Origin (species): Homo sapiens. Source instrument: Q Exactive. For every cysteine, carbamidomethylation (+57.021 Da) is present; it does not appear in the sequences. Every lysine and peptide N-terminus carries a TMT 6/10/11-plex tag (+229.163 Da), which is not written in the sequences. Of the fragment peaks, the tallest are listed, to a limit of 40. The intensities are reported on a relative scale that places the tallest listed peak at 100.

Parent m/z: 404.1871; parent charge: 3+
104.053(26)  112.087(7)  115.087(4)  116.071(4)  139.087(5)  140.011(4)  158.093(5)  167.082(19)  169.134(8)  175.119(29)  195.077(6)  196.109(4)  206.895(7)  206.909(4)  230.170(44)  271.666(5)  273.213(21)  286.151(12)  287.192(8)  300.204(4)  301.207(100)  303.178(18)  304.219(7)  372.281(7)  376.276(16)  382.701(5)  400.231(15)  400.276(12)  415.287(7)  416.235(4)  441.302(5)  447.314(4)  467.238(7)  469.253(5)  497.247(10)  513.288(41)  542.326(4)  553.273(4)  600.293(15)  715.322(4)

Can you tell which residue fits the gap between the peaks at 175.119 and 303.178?
Difference 128.059, in line with glutamine (Q) (residue mass 128.059).

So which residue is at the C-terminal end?
Arginine (R)

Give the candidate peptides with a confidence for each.
APDMS(ph)PQR
Posterior probability: 99%

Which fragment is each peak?
imm. M 104.05; imm. R-NH3 112.09; y1-NH3 158.09; y1 175.12; intact tag 230.17; a1 273.21; y2-NH3 286.15; b1 301.21; y2 303.18; y3 400.23; y4-H3PO4 469.25; b3 513.29; y5-H3PO4 600.29; y6-H3PO4 715.32

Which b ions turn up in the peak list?
b1 and b3.

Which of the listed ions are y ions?
y1, y2 and y3.

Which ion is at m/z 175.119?
m/z: 175.119 | Ion: y1 | Description: the last residue (R), charge 1+

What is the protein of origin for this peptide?
RBBP8 N-terminal-like protein (RBBP8NL, Q8NC74), residues 206 to 213.